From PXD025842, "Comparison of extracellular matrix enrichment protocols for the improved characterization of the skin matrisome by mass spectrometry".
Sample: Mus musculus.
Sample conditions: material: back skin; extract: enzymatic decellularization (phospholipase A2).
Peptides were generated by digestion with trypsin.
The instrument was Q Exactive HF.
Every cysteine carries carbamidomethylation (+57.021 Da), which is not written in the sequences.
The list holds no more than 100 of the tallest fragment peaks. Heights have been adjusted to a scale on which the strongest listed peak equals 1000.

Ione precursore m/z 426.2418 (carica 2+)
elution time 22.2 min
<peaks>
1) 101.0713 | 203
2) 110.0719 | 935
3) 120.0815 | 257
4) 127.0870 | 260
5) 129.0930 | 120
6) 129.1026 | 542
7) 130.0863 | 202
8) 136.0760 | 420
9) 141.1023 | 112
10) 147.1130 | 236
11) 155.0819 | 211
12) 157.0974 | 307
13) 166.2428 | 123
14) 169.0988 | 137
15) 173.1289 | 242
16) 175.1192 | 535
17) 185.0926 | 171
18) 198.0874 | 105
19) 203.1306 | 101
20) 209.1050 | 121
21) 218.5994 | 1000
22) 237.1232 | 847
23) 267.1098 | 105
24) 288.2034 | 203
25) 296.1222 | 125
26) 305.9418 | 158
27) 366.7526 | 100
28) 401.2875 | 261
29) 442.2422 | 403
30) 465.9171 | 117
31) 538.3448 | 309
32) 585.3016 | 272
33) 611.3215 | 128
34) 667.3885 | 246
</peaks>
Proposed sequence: SPEHLIR (prob. 99%)
Formula: C37H62N12O11
Monoisotopic mass: 850.4661 Da
Precursor error: +3.5 ppm
Intensity explained: 32%
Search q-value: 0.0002
Annotation:
* 110.0719 = immonium H
* 157.0974 = a2
* 175.1192 = y1
* 185.0926 = b2
* 288.2034 = y2
* 296.1222 = b3-H2O
* 401.2875 = y3
* 538.3448 = y4
* 667.3885 = y5